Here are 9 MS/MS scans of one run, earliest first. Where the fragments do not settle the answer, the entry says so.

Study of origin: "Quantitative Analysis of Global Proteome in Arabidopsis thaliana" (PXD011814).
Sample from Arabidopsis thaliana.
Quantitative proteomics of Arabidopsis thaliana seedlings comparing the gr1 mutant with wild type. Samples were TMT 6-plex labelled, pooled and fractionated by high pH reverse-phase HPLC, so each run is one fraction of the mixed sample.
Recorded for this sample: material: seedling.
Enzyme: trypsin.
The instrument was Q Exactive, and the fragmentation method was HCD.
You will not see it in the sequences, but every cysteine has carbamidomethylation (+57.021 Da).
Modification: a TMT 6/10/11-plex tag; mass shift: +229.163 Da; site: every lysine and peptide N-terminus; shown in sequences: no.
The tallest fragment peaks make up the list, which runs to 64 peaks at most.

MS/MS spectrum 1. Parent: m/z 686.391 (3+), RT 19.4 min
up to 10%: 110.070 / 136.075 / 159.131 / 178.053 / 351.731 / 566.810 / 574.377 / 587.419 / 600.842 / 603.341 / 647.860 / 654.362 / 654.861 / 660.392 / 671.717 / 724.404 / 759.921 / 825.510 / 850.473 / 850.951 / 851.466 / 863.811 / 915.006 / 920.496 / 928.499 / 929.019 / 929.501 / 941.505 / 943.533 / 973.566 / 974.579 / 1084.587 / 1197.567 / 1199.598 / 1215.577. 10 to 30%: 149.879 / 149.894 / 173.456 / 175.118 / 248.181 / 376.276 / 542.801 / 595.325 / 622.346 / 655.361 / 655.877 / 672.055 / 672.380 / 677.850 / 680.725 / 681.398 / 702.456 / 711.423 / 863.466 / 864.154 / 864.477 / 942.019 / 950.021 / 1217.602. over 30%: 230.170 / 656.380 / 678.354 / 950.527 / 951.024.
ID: no peptide assigned

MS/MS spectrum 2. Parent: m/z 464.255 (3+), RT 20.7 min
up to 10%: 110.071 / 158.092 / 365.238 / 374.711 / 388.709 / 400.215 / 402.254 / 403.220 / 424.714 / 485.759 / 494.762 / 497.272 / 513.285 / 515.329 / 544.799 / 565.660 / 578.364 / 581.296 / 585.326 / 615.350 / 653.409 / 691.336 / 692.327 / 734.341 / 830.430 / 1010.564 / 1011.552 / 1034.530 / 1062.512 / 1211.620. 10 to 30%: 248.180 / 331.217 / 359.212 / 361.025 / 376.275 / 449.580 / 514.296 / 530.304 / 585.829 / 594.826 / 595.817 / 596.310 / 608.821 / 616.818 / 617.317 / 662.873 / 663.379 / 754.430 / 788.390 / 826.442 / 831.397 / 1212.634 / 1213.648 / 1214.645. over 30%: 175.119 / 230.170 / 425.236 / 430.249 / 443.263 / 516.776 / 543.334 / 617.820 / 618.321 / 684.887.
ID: unknown

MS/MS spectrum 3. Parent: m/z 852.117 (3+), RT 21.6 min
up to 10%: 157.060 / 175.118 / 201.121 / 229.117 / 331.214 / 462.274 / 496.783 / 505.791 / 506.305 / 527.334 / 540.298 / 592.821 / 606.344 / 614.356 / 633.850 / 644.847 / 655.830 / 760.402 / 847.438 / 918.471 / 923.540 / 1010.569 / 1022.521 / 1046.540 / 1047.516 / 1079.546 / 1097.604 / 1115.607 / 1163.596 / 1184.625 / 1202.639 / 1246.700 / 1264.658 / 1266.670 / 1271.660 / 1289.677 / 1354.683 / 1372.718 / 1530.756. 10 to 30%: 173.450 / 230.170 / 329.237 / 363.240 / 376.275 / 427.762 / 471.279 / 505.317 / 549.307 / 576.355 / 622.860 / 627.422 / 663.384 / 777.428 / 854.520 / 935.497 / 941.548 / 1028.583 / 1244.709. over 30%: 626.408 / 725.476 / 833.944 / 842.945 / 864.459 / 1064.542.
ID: VPTVVESSSSSTVEASNSAEK isolated at M+1
P(correct): 99%
Labelled peaks: 201.121 int. TV, 229.117 int. VE, 230.170 tag ion, 329.237 b1, 376.275 y1, 505.317 y2, 527.334 b3, 576.355 y3, 626.408 b4, 663.384 y4, 725.476 b5, 760.402 y5-17, 777.428 y5, 847.438 y6-17, 854.520 b6, 864.459 y6, 918.471 y7-17, 923.540 b7-18, 935.497 y7, 941.548 b7, 1010.569 b8-18, 1028.583 b8, 1046.540 y8-18, 1047.516 y8-17, 1064.542 y8, 1097.604 b9-18, 1115.607 b9, 1163.596 y9, 1184.625 b10-18, 1202.639 b10, 1264.658 y10, 1271.660 b11-18, 1289.677 b11, 1372.718 b12-18

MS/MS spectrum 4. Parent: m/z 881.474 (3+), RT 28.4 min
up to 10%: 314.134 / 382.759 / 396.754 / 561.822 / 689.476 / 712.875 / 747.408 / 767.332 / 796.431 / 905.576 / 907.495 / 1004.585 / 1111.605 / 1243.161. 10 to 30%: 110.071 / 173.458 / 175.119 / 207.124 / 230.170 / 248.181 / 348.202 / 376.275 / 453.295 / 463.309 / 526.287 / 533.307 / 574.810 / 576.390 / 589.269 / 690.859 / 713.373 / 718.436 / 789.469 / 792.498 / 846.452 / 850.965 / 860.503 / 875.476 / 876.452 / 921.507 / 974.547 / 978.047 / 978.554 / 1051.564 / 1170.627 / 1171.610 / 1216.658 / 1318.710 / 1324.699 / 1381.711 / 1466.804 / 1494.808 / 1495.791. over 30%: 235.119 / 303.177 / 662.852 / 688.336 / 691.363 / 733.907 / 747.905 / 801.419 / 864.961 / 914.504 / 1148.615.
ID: FIVEAANHPTDPDADEILSK isolated at M+2
P(correct): 90%
Labelled peaks: 110.071 Imm-H, 230.170 tag ion, 376.275 y1, 463.309 y2, 576.390 y3, 689.476 y4, 712.875 b11^2, 713.373 b11^2 isotope, 718.436 b4, 789.469 b5, 860.503 b6, 974.547 b7, 1004.585 y7, 1111.605 b8, 1216.658 y9

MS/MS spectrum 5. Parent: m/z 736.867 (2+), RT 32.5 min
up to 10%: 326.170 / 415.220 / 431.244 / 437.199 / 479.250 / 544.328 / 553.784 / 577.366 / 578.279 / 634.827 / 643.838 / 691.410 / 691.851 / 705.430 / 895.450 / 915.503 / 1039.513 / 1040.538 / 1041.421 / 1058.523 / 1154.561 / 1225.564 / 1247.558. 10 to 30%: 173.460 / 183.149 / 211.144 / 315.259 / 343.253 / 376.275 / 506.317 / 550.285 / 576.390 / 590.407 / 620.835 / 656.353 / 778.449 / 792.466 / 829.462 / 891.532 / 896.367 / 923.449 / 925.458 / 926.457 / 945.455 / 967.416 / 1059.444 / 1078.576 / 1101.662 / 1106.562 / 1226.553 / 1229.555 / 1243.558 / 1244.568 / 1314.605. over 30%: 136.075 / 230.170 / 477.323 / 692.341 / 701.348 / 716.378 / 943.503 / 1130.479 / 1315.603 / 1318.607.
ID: IYACGELPLDA, carrying a sodium ion in place of a proton (+21.982 Da) at an undetermined site
P(correct): 45%
Also possible: anything else 55%
Labelled peaks: 136.075 Imm-Y, 230.170 tag ion, 315.259 a1, 343.253 b1, 437.199 y4, 506.317 b2, 550.285 y5, 895.450 a6, 923.449 b6, 967.416 y9, 1130.479 y10

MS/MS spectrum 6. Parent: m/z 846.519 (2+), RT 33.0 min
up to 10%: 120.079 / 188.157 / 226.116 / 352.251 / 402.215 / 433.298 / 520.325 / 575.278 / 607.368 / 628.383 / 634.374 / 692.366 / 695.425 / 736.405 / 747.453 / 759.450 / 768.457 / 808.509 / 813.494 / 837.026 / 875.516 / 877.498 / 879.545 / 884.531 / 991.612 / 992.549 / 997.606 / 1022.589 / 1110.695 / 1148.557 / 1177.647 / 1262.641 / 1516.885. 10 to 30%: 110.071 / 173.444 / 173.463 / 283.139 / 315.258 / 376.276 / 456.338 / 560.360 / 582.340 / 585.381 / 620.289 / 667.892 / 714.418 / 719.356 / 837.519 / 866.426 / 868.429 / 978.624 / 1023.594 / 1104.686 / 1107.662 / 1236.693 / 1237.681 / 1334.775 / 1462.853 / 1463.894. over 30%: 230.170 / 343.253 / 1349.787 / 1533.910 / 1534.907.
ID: unidentified

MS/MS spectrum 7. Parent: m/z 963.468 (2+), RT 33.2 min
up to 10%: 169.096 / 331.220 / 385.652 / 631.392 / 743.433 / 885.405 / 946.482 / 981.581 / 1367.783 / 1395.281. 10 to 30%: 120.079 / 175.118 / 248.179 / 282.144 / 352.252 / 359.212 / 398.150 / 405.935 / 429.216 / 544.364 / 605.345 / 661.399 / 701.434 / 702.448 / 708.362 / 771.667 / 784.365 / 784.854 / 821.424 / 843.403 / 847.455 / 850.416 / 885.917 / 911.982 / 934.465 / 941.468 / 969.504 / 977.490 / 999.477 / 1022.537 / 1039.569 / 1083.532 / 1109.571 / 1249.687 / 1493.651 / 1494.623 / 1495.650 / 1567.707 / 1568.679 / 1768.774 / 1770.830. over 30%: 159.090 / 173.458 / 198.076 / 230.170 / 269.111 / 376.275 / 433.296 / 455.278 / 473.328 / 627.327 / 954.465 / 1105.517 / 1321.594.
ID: EAFMLFDTDGDGK with a sodium ion in place of a proton (+21.982 Da); the site is not settled
P(correct): 90%
Labelled peaks: 120.079 Imm-F, 230.170 tag ion, 331.220 a1, 359.212 b1, 376.275 y1, 433.296 y2, 605.345 y4, 708.362 b4, 784.365 y12^2, 821.424 y6, 954.465 p-18^2, 1105.517 b7, 1321.594 b9, 1493.651 b11, 1567.707 y12

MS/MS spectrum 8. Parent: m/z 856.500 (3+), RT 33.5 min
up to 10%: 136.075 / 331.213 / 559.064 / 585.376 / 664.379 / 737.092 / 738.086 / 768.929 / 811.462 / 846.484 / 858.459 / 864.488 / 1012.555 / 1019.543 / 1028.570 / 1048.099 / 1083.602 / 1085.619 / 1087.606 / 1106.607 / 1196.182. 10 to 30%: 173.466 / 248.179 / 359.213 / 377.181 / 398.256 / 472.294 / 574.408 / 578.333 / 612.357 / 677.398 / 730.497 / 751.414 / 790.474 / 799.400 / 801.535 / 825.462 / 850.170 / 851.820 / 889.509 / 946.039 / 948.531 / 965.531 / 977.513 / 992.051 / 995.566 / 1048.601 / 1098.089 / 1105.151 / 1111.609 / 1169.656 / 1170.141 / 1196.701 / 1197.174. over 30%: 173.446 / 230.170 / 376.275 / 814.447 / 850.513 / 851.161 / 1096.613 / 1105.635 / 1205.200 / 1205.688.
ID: ELLSGEKEGLLQLVSDK plus a sodium ion in place of a proton (+21.982 Da), site not determined
P(correct): 90%
Labelled peaks: 230.170 tag ion, 331.213 a1, 359.213 b1, 376.275 y1, 472.294 b2, 578.333 y3, 585.376 b3, 677.398 y4, 737.092 y16^3, 768.929 b10^2, 790.474 y5, 825.462 b11^2, 850.513 p-18^3, 889.509 b12^2, 946.039 b13^2, 948.531 y13^2, 992.051 y14^2, 995.566 b14^2, 1048.601 y15^2, 1087.606 b16-18^2, 1096.613 b16^2, 1105.151 y16^2

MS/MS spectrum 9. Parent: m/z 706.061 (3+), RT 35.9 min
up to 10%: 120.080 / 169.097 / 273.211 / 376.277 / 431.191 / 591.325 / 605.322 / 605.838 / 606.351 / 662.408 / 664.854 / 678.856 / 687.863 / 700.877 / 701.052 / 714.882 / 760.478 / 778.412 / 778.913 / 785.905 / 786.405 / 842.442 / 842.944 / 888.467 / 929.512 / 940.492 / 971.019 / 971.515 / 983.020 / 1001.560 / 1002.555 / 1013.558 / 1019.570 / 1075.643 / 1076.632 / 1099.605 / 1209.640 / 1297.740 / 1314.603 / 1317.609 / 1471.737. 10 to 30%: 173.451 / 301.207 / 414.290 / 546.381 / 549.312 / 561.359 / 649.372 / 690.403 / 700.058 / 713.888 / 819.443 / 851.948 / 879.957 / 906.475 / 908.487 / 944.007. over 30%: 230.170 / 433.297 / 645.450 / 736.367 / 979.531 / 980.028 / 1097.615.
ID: no peptide assigned